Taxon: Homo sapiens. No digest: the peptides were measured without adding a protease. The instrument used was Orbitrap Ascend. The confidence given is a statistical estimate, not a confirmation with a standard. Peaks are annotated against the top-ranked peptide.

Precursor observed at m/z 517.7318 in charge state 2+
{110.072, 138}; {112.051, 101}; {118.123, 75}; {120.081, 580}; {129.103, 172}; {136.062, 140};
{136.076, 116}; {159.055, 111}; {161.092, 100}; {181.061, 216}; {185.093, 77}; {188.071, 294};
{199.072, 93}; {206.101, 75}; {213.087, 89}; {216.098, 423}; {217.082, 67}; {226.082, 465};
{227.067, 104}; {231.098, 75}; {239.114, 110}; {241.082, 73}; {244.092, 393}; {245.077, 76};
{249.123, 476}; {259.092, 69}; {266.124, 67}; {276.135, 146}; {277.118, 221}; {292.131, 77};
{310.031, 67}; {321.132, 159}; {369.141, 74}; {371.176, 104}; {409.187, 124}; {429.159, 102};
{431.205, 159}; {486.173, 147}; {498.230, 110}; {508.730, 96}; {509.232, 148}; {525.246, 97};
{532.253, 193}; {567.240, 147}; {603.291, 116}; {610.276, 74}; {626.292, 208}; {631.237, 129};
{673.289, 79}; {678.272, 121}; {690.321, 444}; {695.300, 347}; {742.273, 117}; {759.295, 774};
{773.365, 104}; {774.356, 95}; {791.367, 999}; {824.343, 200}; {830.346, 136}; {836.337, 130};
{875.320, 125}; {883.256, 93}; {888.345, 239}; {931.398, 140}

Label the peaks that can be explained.
431.21 y3; 532.25 y4; 603.29 y5; 690.32 y6; 791.37 y7; 244.09 b2; 276.14 y2-18; 277.12 y2-17; 673.29 y6-17; 773.37 y7-18; 226.08 b2-18; 227.07 b2-17; 216.10 a2; 508.73 precursor-18^2; 110.07 imm H; 120.08 imm F

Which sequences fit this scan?
NETSATHQF
Confidence: 99%

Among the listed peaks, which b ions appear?
b2.

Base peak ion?
m/z 791.367 is assigned as y7, that is, the last 7 residues (TSATHQF), charge 1+.

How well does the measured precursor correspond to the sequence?
The calculated m/z equals 517.7305; accordingly, the error equals +2.5 ppm.

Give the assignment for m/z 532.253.
The signal at m/z 532.253 corresponds to y4, namely the last 4 residues (THQF), charge 1+.